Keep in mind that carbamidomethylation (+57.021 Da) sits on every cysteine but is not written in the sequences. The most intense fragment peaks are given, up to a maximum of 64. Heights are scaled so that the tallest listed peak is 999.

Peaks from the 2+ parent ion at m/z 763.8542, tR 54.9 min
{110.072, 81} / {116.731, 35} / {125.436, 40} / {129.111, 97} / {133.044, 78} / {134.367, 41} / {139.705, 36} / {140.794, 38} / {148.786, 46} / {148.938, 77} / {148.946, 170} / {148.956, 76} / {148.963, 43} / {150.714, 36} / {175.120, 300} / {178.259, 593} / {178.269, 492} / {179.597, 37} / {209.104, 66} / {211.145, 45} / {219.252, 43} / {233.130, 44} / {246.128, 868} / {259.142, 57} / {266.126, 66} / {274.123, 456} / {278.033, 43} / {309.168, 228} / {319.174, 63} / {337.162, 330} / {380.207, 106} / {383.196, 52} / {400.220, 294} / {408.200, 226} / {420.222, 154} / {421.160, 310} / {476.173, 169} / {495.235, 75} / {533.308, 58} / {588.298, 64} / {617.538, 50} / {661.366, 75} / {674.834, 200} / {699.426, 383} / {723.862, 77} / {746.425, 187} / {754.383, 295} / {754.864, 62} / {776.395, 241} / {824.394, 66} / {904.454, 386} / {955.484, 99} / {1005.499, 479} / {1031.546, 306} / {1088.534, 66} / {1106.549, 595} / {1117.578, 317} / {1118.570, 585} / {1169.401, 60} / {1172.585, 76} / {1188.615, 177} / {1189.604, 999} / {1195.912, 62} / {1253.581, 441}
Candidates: {"CIM(ox)TTQDQLTGSR": "99%"}
Mods: oxidation on M3 | Elemental formula: C59H103N19O24S2 | Theoretical neutral mass: 1525.6865 Da | Mass error: +4.8 ppm | Bond coverage: 10 of 12 | From protein: Hypothetical conserved protein (RHE_CH01396, Q2KAD7) | Position in protein: 212-224
Peak identities: 133.04 = a1, 175.12 = y1, 246.13 = a2, 274.12 = b2, 319.17 = y3, 400.22 = int QLTG, 420.22 = y4, 421.16 = b3, 533.31 = y5, 661.37 = y6, 674.83 = y12-H2O 2+, 776.40 = y7, 904.45 = y8, 1005.50 = y9, 1088.53 = y10-H2O, 1106.55 = y10, 1253.58 = y11
Another precursor seems to contribute: AAGHASSEIICGPVR (2+), giving 337.16 = b4, 408.20 = b5, 495.24 = b6, 588.30 = y5, 824.39 = b9, 1117.58 = y10, 1188.62 = y11

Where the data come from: Sample origin: Rhizobium etli CFN 42. Recorded for this sample: strain: CFN42; material: bacteroids from root nodules; setting: symbiosis with Phaseolus vulgaris; time: 18 days post-inoculation. Peptides were produced with trypsin as the protease. Run on LTQ, fragmented with HCD.